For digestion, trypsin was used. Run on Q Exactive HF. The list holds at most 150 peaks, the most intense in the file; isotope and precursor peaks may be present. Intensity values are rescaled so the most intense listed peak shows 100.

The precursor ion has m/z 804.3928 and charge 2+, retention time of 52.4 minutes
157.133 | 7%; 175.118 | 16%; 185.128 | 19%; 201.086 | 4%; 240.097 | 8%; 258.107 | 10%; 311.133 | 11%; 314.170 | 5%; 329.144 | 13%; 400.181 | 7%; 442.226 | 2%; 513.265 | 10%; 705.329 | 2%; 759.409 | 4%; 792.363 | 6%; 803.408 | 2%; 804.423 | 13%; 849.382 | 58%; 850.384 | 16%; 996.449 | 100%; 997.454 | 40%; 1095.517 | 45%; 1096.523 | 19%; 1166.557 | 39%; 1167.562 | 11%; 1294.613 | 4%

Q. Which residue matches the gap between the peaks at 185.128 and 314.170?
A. The observed gap, 129.042, agrees with the residue mass of glutamate (E), 129.043.

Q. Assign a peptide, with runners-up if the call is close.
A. LAEQAVFGSWNTER
Confidence in the match: 0.99

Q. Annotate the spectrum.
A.
996.45,y8
849.38,y7
1095.52,y9
997.45,y8 M+1
1166.56,y10
1096.52,y9 M+1
185.13,b2
850.38,y7 M+1
175.12,y1
329.14,int(AEQ)
311.13,int(AEQ-H2O)
1167.56,y10 M+1
513.27,b5
258.11,int(EQ)
240.10,int(EQ-H2O)
400.18,int(AEQA)
157.13,a2
792.36,y6
314.17,b3
1294.61,y11
201.09,int(AE)
442.23,b4
705.33,y5

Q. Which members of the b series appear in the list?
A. b2, b3, b4 and b5.

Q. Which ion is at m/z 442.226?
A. The peak at m/z 442.226 comes from b4, that is, the first 4 residues (LAEQ), charge 1+.

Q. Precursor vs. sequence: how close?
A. Since the calculated m/z is 804.3943, the error works out to -1.8 ppm.

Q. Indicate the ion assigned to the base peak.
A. The m/z 996.449 peak is y8, meaning the last 8 residues (FGSWNTER), charge 1+.